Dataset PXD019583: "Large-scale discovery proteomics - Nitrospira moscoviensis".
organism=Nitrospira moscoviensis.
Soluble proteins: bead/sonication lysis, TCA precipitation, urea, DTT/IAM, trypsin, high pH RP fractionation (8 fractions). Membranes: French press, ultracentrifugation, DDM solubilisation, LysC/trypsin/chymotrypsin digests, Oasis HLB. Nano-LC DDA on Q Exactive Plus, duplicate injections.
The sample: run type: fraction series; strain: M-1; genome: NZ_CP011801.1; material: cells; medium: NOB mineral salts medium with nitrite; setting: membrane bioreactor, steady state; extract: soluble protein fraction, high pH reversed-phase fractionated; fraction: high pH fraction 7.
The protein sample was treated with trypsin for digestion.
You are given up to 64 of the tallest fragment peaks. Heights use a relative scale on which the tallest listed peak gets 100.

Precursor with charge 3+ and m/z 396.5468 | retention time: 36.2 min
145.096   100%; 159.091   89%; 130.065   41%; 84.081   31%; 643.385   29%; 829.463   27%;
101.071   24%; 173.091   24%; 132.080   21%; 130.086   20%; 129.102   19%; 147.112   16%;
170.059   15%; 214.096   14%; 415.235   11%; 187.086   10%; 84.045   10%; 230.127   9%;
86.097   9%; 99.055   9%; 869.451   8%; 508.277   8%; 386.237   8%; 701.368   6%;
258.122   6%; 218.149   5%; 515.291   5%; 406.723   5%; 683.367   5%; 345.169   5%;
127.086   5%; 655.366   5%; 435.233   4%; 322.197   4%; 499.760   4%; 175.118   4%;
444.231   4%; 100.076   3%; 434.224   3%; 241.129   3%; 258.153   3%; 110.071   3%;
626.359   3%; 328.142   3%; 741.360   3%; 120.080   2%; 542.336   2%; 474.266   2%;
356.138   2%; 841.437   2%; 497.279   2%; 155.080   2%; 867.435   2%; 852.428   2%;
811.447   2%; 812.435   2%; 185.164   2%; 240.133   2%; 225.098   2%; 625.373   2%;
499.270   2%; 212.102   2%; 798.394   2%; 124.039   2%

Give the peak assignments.
147.11 y1, 218.15 y2, 145.10 y3++, 386.24 y4, 542.34 y5, 643.39 y6, 322.20 y6++, 829.46 y7, 415.24 y7++, 508.28 y8++, 173.09 b2, 129.10 y1-H2O, 130.09 y1-NH3, 625.37 y6-H2O, 626.36 y6-NH3, 811.45 y7-H2O, 812.44 y7-NH3, 406.72 y7-NH3++, 499.27 y8-H2O++, 499.76 y8-NH3++, 155.08 b2-H2O, 230.13 int AW-CO, 240.13 int PAA, 258.12 int AW, 258.15 int TR, 444.23 int WTR, 84.08 imm. K-NH3, 159.09 imm. W

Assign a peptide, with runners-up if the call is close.
TAWWTRPAAK - confident, 99%

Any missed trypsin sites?
None present.

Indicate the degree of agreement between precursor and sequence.
Expected m/z 396.5489; deviation -5.2 ppm.